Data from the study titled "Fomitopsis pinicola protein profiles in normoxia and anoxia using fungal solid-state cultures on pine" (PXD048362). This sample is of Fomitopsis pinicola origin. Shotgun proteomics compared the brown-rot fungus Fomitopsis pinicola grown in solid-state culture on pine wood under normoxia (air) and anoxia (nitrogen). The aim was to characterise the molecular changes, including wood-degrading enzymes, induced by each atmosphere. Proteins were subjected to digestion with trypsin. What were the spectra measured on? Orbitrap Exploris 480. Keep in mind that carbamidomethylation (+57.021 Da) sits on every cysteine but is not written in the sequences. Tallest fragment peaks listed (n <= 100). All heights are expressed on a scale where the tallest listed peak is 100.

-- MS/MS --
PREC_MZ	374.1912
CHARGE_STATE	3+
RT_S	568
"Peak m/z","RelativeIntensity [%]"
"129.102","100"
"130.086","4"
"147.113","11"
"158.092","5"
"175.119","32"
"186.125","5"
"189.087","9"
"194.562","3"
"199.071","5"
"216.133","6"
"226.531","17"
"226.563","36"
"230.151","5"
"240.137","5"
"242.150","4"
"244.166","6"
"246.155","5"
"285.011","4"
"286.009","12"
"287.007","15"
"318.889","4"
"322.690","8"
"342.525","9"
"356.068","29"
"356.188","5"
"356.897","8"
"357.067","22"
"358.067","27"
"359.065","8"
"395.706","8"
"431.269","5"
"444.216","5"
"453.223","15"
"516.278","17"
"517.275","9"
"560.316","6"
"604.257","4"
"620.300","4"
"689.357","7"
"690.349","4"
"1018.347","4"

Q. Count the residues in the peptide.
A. 9 residues.

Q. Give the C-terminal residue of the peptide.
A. R = arginine.

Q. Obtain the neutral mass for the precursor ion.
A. From (m/z − 1.00728) × 3 we get 1119.552 Da.

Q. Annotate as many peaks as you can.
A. 175.119: y1+ +R | 431.269: y3+ +QK | 560.316: y4+ +E | 689.357: y5+ +E | 395.706: y6++ +T | 453.223: y7++ +D | 517.275: y8++ +K | 216.133: b2+ +SK | 158.092: y1-NH3+ | 444.216: y7-H2O++

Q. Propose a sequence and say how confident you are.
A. SKDTEEQKR, 0.99

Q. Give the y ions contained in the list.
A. y1, y3, y4, y5, y6, y7 and y8.

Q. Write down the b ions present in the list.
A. b2.